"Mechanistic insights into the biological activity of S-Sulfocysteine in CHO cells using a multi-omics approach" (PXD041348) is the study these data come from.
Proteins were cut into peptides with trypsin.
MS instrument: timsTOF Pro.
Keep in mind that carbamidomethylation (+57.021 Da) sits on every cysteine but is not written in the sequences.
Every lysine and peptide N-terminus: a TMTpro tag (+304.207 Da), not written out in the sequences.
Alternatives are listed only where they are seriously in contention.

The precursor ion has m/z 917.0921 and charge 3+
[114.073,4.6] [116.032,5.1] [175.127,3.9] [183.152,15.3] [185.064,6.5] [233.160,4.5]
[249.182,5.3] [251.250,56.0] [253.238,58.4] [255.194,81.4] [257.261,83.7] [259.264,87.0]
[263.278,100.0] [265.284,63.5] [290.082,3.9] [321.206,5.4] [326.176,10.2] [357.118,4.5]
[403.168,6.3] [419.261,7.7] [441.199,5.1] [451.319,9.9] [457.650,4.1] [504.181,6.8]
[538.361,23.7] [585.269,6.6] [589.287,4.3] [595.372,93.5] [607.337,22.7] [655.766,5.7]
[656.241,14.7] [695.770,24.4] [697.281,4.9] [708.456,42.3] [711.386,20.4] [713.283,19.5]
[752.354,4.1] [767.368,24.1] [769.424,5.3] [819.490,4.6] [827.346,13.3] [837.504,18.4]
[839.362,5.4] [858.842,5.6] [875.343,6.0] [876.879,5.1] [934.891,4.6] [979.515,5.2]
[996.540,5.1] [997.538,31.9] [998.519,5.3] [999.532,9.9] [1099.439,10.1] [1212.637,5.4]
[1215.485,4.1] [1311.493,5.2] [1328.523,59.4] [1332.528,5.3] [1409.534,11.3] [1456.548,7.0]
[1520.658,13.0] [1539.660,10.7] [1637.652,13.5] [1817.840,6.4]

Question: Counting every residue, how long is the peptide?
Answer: Residues: 19.

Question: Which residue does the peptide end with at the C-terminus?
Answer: Lysine [K].

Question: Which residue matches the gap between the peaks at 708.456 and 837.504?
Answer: The gap equals 129.048 and corresponds to glutamate (E), which has a residue mass of 129.043.

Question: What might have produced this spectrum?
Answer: NTSCCGDNDPIDVCEIGSK [99%]

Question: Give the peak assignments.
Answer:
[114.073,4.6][?] [116.032,5.1][?] [175.127,3.9][?] [183.152,15.3][?] [185.064,6.5][?] [233.160,4.5][?]
[249.182,5.3][?] [251.250,56.0][?] [253.238,58.4][?] [255.194,81.4][?] [257.261,83.7][?] [259.264,87.0][?]
[263.278,100.0][?] [265.284,63.5][?] [290.082,3.9][?] [321.206,5.4][?] [326.176,10.2][?] [357.118,4.5][?]
[403.168,6.3][int. CEI] [419.261,7.7][b1+] [441.199,5.1][int. DPID] [451.319,9.9][y1+] [457.650,4.1][?] [504.181,6.8][?]
[538.361,23.7][y2+] [585.269,6.6][int. PIDVC] [589.287,4.3][?] [595.372,93.5][y3+] [607.337,22.7][b3+] [655.766,5.7][?]
[656.241,14.7][?] [695.770,24.4][?] [697.281,4.9][?] [708.456,42.3][y4+] [711.386,20.4][y10++] [713.283,19.5][?]
[752.354,4.1][?] [767.368,24.1][b4+] [769.424,5.3][?] [819.490,4.6][y5-H2O+] [827.346,13.3][?] [837.504,18.4][y5+]
[839.362,5.4][?] [858.842,5.6][?] [875.343,6.0][?] [876.879,5.1][?] [934.891,4.6][?] [979.515,5.2][y6-H2O+]
[996.540,5.1][?] [997.538,31.9][y6+] [998.519,5.3][?] [999.532,9.9][?] [1099.439,10.1][b7+] [1212.637,5.4][?]
[1215.485,4.1][?] [1311.493,5.2][b9-NH3+] [1328.523,59.4][b9+] [1332.528,5.3][?] [1409.534,11.3][?] [1456.548,7.0][?]
[1520.658,13.0][b11-H2O+] [1539.660,10.7][?] [1637.652,13.5][?] [1817.840,6.4][?]

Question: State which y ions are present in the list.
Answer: y1, y2, y3, y4, y5, y6 and y10.

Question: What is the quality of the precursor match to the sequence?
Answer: The m/z calculates to 917.0956, so the error is -3.8 ppm.

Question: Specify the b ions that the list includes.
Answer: b1, b3, b4, b7 and b9.